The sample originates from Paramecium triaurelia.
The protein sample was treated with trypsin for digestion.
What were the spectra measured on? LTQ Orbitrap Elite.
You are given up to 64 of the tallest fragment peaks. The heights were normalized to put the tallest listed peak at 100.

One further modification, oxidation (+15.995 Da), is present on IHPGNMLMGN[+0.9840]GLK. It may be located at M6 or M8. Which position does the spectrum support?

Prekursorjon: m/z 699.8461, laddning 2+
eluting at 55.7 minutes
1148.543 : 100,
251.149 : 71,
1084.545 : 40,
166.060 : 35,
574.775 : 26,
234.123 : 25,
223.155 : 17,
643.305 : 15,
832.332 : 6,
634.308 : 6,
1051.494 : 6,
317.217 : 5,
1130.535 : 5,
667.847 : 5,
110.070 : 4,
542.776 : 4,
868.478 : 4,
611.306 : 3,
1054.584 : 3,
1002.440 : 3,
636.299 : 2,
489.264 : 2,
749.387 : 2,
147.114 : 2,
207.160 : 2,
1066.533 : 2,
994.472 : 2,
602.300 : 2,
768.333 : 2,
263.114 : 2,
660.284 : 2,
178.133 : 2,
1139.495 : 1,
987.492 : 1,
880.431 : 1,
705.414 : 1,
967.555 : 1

Ion(s) y6 at 636.299 and y7 at 749.387: match for M8, no match for M6. Assigned site M8: IHPGNMLM[+15.9949]GN[+0.9840]GLK.

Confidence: 95%
What each peak is:
1148.543: y11
251.149: b2
1084.545: y11-CH4SO
574.775: y11++
223.155: a2
643.305: y12++
1051.494: y10
317.217: y3
667.847: prec-CH4SO++
110.070: immonium H
542.776: y11-CH4SO++
611.306: y12-CH4SO++
636.299: y6
489.264: y5
749.387: y7
147.114: y1
994.472: y9
660.284: int. PGNMLM[+15.9949]
1139.495: b11
987.492: y10-CH4SO
880.431: y8